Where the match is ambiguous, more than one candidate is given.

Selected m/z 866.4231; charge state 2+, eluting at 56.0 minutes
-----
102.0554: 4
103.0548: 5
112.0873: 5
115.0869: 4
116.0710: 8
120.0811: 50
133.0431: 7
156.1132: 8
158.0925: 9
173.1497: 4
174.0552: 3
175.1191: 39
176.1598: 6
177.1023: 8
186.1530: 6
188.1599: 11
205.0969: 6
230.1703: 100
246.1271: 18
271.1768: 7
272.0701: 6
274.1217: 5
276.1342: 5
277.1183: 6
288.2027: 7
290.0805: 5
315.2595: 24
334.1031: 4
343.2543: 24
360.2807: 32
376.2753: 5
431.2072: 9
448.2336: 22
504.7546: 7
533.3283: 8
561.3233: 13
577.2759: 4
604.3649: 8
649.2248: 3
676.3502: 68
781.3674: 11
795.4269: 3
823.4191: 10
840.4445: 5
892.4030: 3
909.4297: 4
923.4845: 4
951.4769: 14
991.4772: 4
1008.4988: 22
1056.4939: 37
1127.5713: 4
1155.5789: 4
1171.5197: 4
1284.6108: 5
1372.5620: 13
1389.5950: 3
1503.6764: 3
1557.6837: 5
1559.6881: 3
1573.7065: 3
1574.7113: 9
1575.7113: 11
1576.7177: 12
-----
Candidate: (tmt)-LW(diox)DFQGFEC(cam)IR [fairly confident, 90%]
Modifications: a TMT 6/10/11-plex tag on the N-terminus, dioxidation on W2 and carbamidomethylation on C9 | Molecular formula: C76[13C]4H115N18[15N]O22S | Theoretical neutral mass: 1730.8289 Da | Intensity explained: 78% | Bonds covered: 10 of 10 | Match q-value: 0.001 | From protein: Platelet-activating factor acetylhydrolase IB subunit beta (Pafah1b1, P63005) | Residues: 176-186 | Organism: Mus musculus
Matched peaks: 175.1191: y1; 288.2027: y2; 448.2336: y3; 577.2759: y4; 781.3674: y6; 909.4297: y7; 1056.4939: y8; 1171.5197: y9; 1389.5950: y10; 343.2543: b1; 561.3233: b2; 676.3502: b3; 823.4191: b4; 951.4769: b5; 1008.4988: b6; 1284.6108: b8; 158.0925: y1-NH3; 271.1768: y2-NH3; 431.2072: y3-NH3; 892.4030: y7-NH3; 1372.5620: y10-NH3; 991.4772: b6-NH3; 315.2595: a1; 533.3283: a2; 795.4269: a4; 923.4845: a5; 177.1023: int. GF-CO; 205.0969: int. GF; 246.1271: int. C(cam)I-CO; 272.0701: int. EC(cam)-H2O; 274.1217: int. C(cam)I; 276.1342: int. FQ; 277.1183: int. FE; 290.0805: int. EC(cam); 334.1031: int. W(diox)D; 102.0554: E immonium; 112.0873: R-NH3 immonium; 120.0811: F immonium; 133.0431: C(cam) immonium; 230.1703: whole tag

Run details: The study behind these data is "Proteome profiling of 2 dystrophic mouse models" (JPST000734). The material is from Mus musculus. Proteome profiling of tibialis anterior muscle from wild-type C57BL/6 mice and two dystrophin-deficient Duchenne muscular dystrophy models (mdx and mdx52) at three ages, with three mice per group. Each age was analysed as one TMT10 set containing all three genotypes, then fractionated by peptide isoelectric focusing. enzyme=trypsin. Spectra were acquired by HCD fragmentation; the instrument was Q Exactive.